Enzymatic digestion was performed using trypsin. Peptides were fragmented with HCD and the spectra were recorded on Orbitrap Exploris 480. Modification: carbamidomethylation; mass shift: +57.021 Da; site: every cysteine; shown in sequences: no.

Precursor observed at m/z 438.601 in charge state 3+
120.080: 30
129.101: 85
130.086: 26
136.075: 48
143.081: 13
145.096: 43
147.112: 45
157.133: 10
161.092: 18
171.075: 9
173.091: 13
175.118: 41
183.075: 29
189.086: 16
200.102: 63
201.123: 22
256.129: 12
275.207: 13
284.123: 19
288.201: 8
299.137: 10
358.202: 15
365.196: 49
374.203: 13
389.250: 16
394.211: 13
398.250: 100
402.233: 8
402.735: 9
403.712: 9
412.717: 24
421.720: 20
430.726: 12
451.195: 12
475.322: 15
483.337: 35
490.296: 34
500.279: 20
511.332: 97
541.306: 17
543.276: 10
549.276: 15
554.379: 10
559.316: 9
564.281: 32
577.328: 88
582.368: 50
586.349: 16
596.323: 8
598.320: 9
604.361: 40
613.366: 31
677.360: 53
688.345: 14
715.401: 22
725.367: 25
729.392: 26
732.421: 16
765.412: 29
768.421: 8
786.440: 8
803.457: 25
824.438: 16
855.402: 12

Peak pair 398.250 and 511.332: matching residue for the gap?
The spacing comes out at 113.082. That corresponds to leucine or isoleucine (L/I), residue mass 113.084.

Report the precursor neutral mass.
M = (m/z − 1.00728) × 3 = 1312.781 Da.

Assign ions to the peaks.
m/z 147.112: y1 +K
m/z 275.207: y2 +K
m/z 475.322: y4 +SL
m/z 604.361: y5 +E
m/z 732.421: y6 +Q
m/z 803.457: y7 +A
m/z 402.233: y7^2
m/z 398.250: b4
m/z 511.332: b5 +I
m/z 582.368: b6 +A
m/z 129.101: y1-H2O
m/z 130.086: y1-NH3
m/z 586.349: y5-H2O
m/z 715.401: y6-NH3
m/z 358.202: y6-NH3^2
m/z 483.337: a5

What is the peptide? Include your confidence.
RALGIAQESLKK
Probability correct: 99%